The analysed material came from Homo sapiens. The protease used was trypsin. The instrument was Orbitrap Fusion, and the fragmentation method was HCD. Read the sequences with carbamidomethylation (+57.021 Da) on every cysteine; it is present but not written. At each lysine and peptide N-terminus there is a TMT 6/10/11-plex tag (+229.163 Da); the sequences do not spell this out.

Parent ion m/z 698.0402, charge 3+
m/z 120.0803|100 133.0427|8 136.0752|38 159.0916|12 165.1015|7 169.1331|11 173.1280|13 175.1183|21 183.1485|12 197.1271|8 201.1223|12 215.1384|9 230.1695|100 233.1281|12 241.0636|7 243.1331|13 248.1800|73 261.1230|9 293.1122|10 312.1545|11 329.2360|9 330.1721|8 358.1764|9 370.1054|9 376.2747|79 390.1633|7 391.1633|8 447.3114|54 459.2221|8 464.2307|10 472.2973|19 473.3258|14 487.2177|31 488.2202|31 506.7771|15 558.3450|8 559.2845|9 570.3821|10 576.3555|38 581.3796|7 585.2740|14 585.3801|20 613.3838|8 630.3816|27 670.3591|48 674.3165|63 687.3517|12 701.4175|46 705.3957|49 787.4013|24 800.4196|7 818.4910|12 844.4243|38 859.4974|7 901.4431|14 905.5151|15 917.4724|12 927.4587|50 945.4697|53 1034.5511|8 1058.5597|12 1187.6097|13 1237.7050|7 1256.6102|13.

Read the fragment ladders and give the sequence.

At charge 3+, a precursor m/z of 698.0402 gives a neutral mass of 2091.099 Da.

y fragments, read from the C-terminus, starting with one water and one proton (19.018):
y1 376.2747: +357.2569 = K(+229.16)
y2 447.3114: +71.0367 = A
y3 576.3555: +129.0441 = E
y4 705.3957: +129.0402 = E
y5 818.4910: +113.0953 = L/I
y6 905.5151: +87.0241 = S
y7 1034.5511: +129.0360 = E
How far from the last y ion to MH+? 1057.55 = an open gap

We read the b series from the N-terminus, starting from a proton (1.007):
b1 329.2360: +328.2287 = V with the terminal +229.16
b3 559.2845: +230.0485 = a gap consistent with D + D
b4 674.3165: +115.0320 = D
b5 787.4013: +113.0848 = L/I
b6 844.4243: +57.0230 = G
b7 945.4697: +101.0454 = T
b8 1058.5597: +113.0900 = L/I
b9 1187.6097: +129.0500 = E

What the steps support is V{230.0485}DLGTLESLEEAK; they leave the rest open. Read L as L or I.

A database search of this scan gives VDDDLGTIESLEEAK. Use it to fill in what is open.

230.0485 = DD (calculated 230.054)
Peptide mass: 2091.099 Da (calculated).

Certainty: 0.99
Ion assignments: 230.1695 -> intact tag, 329.2360 -> b1, 376.2747 -> y1, 447.3114 -> y2, 558.3450 -> y3-H2O, 559.2845 -> b3, 576.3555 -> y3, 674.3165 -> b4, 705.3957 -> y4, 787.4013 -> b5, 818.4910 -> y5, 844.4243 -> b6, 905.5151 -> y6, 917.4724 -> a7, 927.4587 -> b7-H2O, 945.4697 -> b7, 1034.5511 -> y7, 1058.5597 -> b8, 1187.6097 -> b9, 1256.6102 -> b10-H2O